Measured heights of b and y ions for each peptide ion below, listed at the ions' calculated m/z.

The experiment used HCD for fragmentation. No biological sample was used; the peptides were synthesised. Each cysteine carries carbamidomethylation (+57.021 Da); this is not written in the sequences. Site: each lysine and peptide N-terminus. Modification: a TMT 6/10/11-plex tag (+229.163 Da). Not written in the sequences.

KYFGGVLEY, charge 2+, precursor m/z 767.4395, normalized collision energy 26
    182.08;1 "y1"
    311.12;2 "y2"
    424.21;2 "y3"
    477.79;2 "b4²⁺"
    506.31;4 "b5²⁺"
    555.84;30 "b6²⁺"
    587.43;3 "b1"
    612.38;55 "b7²⁺"
    676.90;100 "b8²⁺"
    750.49;2 "b2"
    897.56;2 "b3"
    954.58;1 "b4"
    1011.60;2 "b5"
    1110.67;7 "b6"
    1223.76;5 "b7"

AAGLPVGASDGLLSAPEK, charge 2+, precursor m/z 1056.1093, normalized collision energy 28
    301.21;8 "b1"
    372.24;12 "b2"
    376.28;17 "y1"
    429.27;18 "b3"
    542.35;100 "b4"
    602.37;64 "y3"
    639.40;3 "b5"
    673.41;19 "y4"
    738.47;21 "b6"
    760.44;24 "y5"
    785.44;13 "y14²⁺"
    795.49;6 "b7"
    841.98;3 "y15²⁺"
    866.53;8 "b8"
    873.52;11 "y6"
    953.56;5 "b9"
    986.61;3 "y7"
    1043.63;41 "y8"
    1068.59;35 "b10"
    1158.66;6 "y9"
    1238.69;7 "b12"
    1245.69;11 "y10"
    1316.73;4 "y11"
    1351.78;9 "b13"
    1373.75;13 "y12"
    1438.81;9 "b14"
    1509.85;15 "b15"
    1569.87;38 "y14"

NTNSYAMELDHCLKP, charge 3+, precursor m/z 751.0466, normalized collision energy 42
    344.21;28 "b1"
    442.25;8 "y5²⁺"
    445.26;15 "b2"
    473.33;64 "y2"
    559.30;40 "b3"
    586.41;29 "y3"
    646.34;93 "b4"
    746.44;41 "y4"
    753.35;5 "b11²⁺"
    809.40;71 "b5"
    833.36;3 "b12²⁺"
    880.44;100 "b6"
    883.50;14 "y5"
    998.53;4 "y6"
    1011.48;25 "b7"
    1140.52;29 "b8"
    1253.60;7 "b9"
    1368.63;26 "b10"

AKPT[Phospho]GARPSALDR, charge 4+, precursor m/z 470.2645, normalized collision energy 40
    175.12;100 "y1"
    290.15;3 "y2"
    301.21;9 "b1"
    329.68;17 "y6²⁺"
    329.74;45 "b2²⁺"
    403.23;7 "y3"
    471.76;13 "y9²⁺"
    474.27;15 "y4"
    561.30;24 "y5"
    658.35;56 "y6"
    658.47;3 "b2"

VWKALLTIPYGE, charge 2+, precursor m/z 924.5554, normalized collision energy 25
    329.24;3 "b1"
    368.15;2 "y3"
    465.20;66 "y4"
    578.28;5 "y5"
    585.39;8 "b6²⁺"
    635.92;29 "b7²⁺"
    679.33;2 "y6"
    692.46;100 "b8²⁺"
    740.99;2 "b9²⁺"
    792.41;2 "y7"
    822.52;13 "b10²⁺"
    851.03;8 "b11²⁺"
    943.61;1 "b4"
    1056.70;3 "b5"
    1169.78;4 "b6"
    1270.83;5 "b7"
    1383.91;14 "b8"